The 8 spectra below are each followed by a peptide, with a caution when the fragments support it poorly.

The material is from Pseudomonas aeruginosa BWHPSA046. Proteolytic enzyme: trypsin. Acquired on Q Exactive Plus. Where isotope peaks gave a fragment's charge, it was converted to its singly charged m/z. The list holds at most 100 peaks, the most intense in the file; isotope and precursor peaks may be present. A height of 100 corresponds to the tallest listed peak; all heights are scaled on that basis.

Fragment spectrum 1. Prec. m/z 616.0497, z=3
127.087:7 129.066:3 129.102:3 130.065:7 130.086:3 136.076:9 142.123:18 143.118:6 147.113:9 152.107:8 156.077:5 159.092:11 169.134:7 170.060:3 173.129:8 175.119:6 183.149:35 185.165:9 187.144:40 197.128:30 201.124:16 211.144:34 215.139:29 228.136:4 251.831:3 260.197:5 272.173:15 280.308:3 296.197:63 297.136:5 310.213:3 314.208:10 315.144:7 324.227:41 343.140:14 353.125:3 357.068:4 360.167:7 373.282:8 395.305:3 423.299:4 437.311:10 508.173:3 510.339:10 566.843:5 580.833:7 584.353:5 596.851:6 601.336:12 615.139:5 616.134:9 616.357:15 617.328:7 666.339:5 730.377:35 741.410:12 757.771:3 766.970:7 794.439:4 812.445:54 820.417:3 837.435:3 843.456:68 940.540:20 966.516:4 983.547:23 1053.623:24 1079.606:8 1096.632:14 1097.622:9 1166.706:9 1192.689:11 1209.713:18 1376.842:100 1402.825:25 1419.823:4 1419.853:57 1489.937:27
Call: LTVLPILLK[Carbamyl]AC[Carbamidomethyl]AHLLK [probable, 90%]
Annotation:
* 129.102 = y_1-H2O
* 130.086 = y_1-NH3
* 147.113 = y_1
* 173.129 = internal TV-CO
* 183.149 = internal LP-CO
* 187.144 = y_3^2
* 197.128 = b_2-H2O
* 201.124 = internal TV
* 211.144 = internal LP
* 215.139 = b_2
* 260.197 = y_2
* 296.197 = b_3-H2O
* 310.213 = internal VLP
* 314.208 = b_3
* 324.227 = internal LPI
* 373.282 = y_3
* 423.299 = internal VLPI
* 437.311 = internal LPIL
* 510.339 = y_4
* 596.851 = y_10-NH3^2
* 741.410 = y_6
* 766.970 = y_13^2
* 812.445 = y_7
* 966.516 = y_8-NH3
* 983.547 = y_8
* 1079.606 = y_9-NH3
* 1096.632 = y_9
* 1192.689 = y_10-NH3
* 1209.713 = y_10
* 1402.825 = y_12-NH3
* 1419.853 = y_12

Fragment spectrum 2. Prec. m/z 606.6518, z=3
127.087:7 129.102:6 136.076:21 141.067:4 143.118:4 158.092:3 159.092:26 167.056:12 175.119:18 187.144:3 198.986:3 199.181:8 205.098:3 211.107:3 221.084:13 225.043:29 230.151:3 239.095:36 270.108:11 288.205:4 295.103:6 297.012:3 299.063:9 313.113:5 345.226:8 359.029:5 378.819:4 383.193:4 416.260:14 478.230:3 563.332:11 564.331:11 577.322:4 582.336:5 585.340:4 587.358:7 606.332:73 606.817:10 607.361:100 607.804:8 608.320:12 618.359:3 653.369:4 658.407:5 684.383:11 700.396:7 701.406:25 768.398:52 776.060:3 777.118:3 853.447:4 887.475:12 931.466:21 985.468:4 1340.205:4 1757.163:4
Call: TRPVAGADYWNK[Carbamyl]AGLR [probable, 90%]
Annotation:
* 136.076 = Imm-Y
* 158.092 = y_1-NH3
* 159.092 = Imm-W
* 175.119 = y_1
* 288.205 = y_2
* 345.226 = y_3
* 416.260 = y_4
* 564.331 = b_6-H2O
* 582.336 = b_6
* 587.358 = y_5
* 653.369 = b_7
* 684.383 = y_6-NH3
* 701.406 = y_6
* 768.398 = b_8
* 887.475 = y_7
* 931.466 = b_9

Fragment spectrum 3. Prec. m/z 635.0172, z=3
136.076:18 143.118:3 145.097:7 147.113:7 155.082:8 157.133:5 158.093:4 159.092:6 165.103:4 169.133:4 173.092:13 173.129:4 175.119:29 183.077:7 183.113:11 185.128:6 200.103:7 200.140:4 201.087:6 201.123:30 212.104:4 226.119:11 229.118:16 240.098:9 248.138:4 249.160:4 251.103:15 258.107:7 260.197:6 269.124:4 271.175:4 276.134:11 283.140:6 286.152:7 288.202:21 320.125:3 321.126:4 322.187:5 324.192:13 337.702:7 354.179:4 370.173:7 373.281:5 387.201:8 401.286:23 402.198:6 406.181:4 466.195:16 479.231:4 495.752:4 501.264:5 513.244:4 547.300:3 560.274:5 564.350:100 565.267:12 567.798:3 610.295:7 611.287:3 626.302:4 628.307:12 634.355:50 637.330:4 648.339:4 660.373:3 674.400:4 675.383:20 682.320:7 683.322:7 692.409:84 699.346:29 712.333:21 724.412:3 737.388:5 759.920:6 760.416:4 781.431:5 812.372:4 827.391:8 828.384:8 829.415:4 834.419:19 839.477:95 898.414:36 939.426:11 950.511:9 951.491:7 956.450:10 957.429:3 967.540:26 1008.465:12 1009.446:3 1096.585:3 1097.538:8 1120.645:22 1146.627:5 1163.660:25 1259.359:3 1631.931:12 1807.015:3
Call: EVLAGNGVGPNK[Carbamyl]DHVLLK [possible, 40%]
Annotation:
* 147.113 = y_1
* 201.123 = a_2
* 229.118 = b_2
* 260.197 = y_2
* 324.192 = b_3-H2O
* 373.281 = y_3
* 660.373 = y_12^2
* 737.388 = y_14-NH3^2
* 781.431 = y_15^2
* 1146.627 = y_10-NH3
* 1163.660 = y_10

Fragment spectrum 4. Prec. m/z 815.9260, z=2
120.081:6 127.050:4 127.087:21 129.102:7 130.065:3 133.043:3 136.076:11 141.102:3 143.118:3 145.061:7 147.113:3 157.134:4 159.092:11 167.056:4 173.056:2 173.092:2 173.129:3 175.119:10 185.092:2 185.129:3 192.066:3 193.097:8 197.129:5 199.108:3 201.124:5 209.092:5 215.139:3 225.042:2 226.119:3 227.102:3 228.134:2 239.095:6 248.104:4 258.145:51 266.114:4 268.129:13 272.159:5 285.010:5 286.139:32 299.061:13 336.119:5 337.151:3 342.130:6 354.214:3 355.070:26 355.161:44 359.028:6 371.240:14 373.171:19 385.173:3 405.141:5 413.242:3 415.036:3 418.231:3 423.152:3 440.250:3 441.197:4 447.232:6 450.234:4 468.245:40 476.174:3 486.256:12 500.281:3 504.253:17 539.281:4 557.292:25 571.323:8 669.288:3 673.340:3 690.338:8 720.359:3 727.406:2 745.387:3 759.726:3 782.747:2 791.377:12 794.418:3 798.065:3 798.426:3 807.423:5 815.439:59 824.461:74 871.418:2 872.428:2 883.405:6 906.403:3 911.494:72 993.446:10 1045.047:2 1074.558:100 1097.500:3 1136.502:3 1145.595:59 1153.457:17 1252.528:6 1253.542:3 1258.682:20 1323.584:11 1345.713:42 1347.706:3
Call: D[Carbamidomethyl]LSLAYSPGVAEPVR [likely, 65%]; else [Carbamidomethyl]-DLSLAYSPGVAEPVR [unlikely, 20%]
The peaks do not settle the modification site.
Annotation (first sequence):
* 136.076 = Imm-Y
* 145.061 = a_1
* 157.134 = internal LA-CO
* 173.129 = internal LS-CO
* 175.119 = y_1
* 185.092 = internal SP
* 185.129 = internal LA
* 197.129 = internal PV
* 199.108 = internal EP-CO
* 201.124 = internal LS
* 209.092 = internal EP-H2O
* 227.102 = internal EP
* 228.134 = internal GVA
* 258.145 = a_2
* 268.129 = b_2-H2O
* 272.159 = internal SLA
* 286.139 = b_2
* 354.214 = y_3-NH3
* 355.161 = b_3-H2O
* 371.240 = y_3
* 373.171 = b_3
* 468.245 = b_4-H2O
* 486.256 = b_4
* 500.281 = y_4
* 539.281 = b_5-H2O
* 557.292 = b_5
* 571.323 = y_5
* 720.359 = b_6
* 727.406 = y_7
* 824.461 = y_8
* 911.494 = y_9
* 1074.558 = y_10
* 1145.595 = y_11
* 1258.682 = y_12
* 1345.713 = y_13

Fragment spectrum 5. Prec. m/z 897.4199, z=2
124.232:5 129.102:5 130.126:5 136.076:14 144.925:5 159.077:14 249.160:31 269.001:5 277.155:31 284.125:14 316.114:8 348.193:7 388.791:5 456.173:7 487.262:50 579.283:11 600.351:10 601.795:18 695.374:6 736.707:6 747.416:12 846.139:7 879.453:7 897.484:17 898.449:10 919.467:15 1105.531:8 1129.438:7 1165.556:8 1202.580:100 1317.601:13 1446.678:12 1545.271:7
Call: LYAEDPE[Carbamidomethyl]GDFLPASGR [possible, 60%]; else LYAEDPEGD[Carbamidomethyl]FLPASGR [unlikely, 10%]
The peaks do not settle the modification site.
Annotation (first sequence):
* 136.076 = Imm-Y
* 159.077 = internal AS
* 249.160 = a_2
* 277.155 = b_2
* 284.125 = internal PE[Carbamidomethyl]
* 316.114 = internal AED
* 348.193 = b_3
* 456.173 = internal DPE[Carbamidomethyl]G
* 487.262 = y_5
* 600.351 = y_6
* 601.795 = y_11^2
* 747.416 = y_7
* 919.467 = y_9
* 1105.531 = y_10
* 1202.580 = y_11
* 1317.601 = y_12

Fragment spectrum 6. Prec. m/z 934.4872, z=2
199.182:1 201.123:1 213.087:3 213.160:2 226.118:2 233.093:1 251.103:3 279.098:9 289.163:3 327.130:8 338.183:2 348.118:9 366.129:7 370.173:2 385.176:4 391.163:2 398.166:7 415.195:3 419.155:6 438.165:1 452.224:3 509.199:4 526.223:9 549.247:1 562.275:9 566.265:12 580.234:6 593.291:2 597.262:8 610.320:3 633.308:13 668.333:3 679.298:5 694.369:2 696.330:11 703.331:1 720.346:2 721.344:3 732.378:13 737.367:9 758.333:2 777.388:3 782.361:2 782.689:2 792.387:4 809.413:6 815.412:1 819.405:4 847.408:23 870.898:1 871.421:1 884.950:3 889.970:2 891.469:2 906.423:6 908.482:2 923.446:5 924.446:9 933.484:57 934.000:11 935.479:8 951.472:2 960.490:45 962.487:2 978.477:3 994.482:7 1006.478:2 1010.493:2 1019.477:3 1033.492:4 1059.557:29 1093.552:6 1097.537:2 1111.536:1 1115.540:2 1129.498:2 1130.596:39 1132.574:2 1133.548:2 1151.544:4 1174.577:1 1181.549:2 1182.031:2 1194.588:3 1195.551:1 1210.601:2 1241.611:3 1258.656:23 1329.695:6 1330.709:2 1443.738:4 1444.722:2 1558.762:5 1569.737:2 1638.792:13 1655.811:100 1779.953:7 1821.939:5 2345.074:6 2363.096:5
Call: VLPDNAQAVIDVASWNR [confident, 99%]
Annotation:
* 213.087 = internal PD
* 213.160 = b_2
* 289.163 = y_2
* 327.130 = internal PDN
* 398.166 = internal PDNA
* 526.223 = internal PDNAQ
* 562.275 = y_4
* 593.291 = b_6-NH3
* 597.262 = internal PDNAQA
* 610.320 = b_6
* 633.308 = y_5
* 721.344 = b_7-NH3
* 732.378 = y_6
* 792.387 = b_8-NH3
* 809.413 = b_8
* 819.405 = y_15-H2O^2
* 847.408 = y_7
* 884.950 = y_16^2
* 891.469 = b_9-NH3
* 908.482 = b_9
* 960.490 = y_8
* 1059.557 = y_9
* 1130.596 = y_10
* 1241.611 = y_11-NH3
* 1258.656 = y_11
* 1329.695 = y_12
* 1330.709 = y_12 iso1
* 1443.738 = y_13
* 1558.762 = y_14
* 1638.792 = y_15-NH3
* 1655.811 = y_15

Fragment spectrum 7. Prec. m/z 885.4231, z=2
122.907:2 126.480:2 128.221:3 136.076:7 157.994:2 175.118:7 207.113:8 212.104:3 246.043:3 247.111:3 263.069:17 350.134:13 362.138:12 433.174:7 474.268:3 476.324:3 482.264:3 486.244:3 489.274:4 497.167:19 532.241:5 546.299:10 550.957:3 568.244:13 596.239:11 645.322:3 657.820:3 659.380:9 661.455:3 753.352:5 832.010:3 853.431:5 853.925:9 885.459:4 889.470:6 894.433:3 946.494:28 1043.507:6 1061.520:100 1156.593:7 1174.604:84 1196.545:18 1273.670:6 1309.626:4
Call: AYDM[Oxidation]VLN[Deamidated]GTELGGGSIR [confident, 99%]
Annotation:
* 136.076 = Imm-Y
* 175.118 = y_1
* 207.113 = a_2
* 247.111 = internal M[Oxidation]V
* 263.069 = internal DM[Oxidation]
* 350.134 = b_3
* 362.138 = internal DM[Oxidation]V
* 433.174 = b_4-CH4SO
* 489.274 = y_5
* 497.167 = b_4
* 532.241 = b_5-CH4SO
* 546.299 = y_6
* 568.244 = a_5
* 596.239 = b_5
* 645.322 = b_6-CH4SO
* 659.380 = y_7
* 889.470 = y_9
* 946.494 = y_10
* 1043.507 = y_11-H2O
* 1061.520 = y_11
* 1156.593 = y_12-H2O
* 1174.604 = y_12
* 1273.670 = y_13

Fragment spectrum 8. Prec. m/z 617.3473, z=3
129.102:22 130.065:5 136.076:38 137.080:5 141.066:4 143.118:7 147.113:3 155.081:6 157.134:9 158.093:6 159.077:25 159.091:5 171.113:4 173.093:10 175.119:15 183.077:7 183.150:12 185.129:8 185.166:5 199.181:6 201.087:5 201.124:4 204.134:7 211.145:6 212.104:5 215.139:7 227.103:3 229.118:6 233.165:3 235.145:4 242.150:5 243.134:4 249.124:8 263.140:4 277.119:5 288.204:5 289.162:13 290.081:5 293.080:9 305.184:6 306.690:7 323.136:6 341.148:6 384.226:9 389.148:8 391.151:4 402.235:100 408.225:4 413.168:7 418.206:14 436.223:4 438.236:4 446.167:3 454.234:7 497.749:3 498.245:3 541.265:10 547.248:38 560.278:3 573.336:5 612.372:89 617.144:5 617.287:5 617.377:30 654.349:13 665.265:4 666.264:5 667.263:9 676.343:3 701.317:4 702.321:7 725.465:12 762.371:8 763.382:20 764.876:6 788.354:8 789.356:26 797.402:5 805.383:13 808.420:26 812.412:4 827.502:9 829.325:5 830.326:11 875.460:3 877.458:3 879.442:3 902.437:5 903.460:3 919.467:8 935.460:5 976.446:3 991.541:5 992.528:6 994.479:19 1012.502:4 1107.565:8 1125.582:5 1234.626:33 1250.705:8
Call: EAGTLKPEE[Carbamidomethyl]LLPIPTGK [likely, 70%]; else EAGTLKPE[Carbamidomethyl]ELLPIPTGK [unlikely, 5%]
The peaks do not settle the modification site.
Annotation (first sequence):
* 129.102 = y_1-H2O
* 147.113 = y_1
* 173.093 = a_2
* 183.077 = b_2-H2O
* 201.087 = b_2
* 204.134 = y_2
* 305.184 = y_3
* 306.690 = y_6^2
* 341.148 = b_4-H2O
* 384.226 = y_4-H2O
* 402.235 = y_4
* 413.168 = internal PEE[Carbamidomethyl]
* 454.234 = b_5-H2O
* 497.749 = b_9-H2O^2
* 498.245 = b_9-H2O^2 iso1
* 541.265 = internal KPEE[Carbamidomethyl]
* 612.372 = y_6
* 808.420 = b_8-H2O
* 994.479 = b_9-H2O
* 1012.502 = b_9
* 1107.565 = b_10-H2O
* 1125.582 = b_10
* 1250.705 = y_11